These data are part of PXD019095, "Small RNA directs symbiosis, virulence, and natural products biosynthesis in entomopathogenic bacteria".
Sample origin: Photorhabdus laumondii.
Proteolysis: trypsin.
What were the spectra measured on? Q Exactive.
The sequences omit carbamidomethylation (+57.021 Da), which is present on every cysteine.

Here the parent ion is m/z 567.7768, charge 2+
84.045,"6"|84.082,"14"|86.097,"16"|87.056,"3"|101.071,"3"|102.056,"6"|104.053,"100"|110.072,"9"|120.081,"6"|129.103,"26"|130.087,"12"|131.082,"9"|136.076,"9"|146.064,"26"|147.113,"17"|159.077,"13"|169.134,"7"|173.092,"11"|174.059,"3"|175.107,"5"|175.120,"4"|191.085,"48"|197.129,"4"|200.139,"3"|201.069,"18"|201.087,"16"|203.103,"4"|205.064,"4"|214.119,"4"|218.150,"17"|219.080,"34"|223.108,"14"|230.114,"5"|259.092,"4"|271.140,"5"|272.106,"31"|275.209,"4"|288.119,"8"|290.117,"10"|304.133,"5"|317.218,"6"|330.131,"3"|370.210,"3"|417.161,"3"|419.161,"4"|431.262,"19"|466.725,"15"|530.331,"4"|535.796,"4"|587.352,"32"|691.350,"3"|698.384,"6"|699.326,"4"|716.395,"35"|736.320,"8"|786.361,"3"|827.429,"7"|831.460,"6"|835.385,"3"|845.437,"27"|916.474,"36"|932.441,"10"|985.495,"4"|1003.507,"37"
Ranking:
  MSAEEGVNVAK 0.99
Elemental formula: C46H79N13O18S
Precursor error: +0.3 ppm
Bond coverage: 10 of 10
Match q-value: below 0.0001
From protein: 2-succinyl-5-enolpyruvyl-6-hydroxy-3-cyclohexene-1-carboxylate synthase (menD, Q7N2K3)
Residues: 229-239
Measured neutral mass: 1133.539 Da
Residues whose order the peaks leave open: none
Fragment annotation: E-H2O immonium 84.05, K-NH3 immonium 84.08, N immonium 87.06, E immonium 102.06, M immonium 104.05, y1-H2O 129.10, y1-NH3 130.09, internal SA-CO 131.08, y1 147.11, internal SA 159.08, internal AE-CO 173.09, a2 191.09, y2-H2O 200.14, b2-H2O 201.07, internal AE 201.09, internal VN 214.12, y2 218.15, b2 219.08, internal EE 259.09, internal GVN 271.14, b3-H2O 272.11, internal SAE 288.12, b3 290.12, y3 317.22, internal AEE 330.13, internal GVNV 370.21, internal SAEE 417.16, b4 419.16, y4 431.26, y5 530.33, y6 587.35, y7-H2O 698.38, y7 716.40, y8-H2O 827.43, y8 845.44, y9 916.47, y10-H2O 985.50, y10 1003.51